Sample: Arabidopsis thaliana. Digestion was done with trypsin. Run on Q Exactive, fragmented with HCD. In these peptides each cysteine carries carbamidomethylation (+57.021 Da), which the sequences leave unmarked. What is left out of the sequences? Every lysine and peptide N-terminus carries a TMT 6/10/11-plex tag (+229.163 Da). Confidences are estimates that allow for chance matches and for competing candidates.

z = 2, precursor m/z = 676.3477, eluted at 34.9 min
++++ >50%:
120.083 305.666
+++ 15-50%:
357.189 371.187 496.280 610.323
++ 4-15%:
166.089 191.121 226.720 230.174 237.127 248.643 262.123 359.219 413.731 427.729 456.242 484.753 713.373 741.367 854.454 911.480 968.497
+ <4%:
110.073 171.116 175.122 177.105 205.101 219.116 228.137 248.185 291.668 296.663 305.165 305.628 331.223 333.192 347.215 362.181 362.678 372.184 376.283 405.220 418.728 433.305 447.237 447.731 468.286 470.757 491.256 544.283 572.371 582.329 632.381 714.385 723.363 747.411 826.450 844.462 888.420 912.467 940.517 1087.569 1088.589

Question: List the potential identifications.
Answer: EHNMLGGFAF
Confidence in the match: near certain

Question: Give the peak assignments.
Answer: 110.073 [immonium H], 120.083 [immonium F], 166.089 [y1], 171.116 [internal-LG], 177.105 [internal-GF-CO], 205.101 [internal-GF], 219.116 [y2-H2O], 228.137 [internal-LGG], 230.174 [whole tag], 237.127 [y2], 262.123 [internal-GGF], 331.223 [a1], 359.219 [b1], 418.728 [b5-H2O++], 427.729 [b5++], 447.237 [b6-H2O++], 447.731 [b6-NH3++], 456.242 [b6++], 468.286 [a2], 484.753 [b7++], 496.280 [b2], 582.329 [a3], 610.323 [b3], 713.373 [a4], 714.385 [a4 isotope], 723.363 [b4-H2O], 741.367 [b4], 826.450 [a5], 854.454 [b5], 911.480 [b6], 968.497 [b7]

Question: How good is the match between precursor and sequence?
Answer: The deviation from the calculated m/z of 676.3369 is +15.9 ppm.

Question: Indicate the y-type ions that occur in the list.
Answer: y1 and y2.

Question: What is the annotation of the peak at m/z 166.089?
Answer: The ion at m/z 166.089 is y1, corresponding to the last residue (F), charge 1+.

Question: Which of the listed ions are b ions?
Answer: b1, b2, b3, b4, b5, b6 and b7.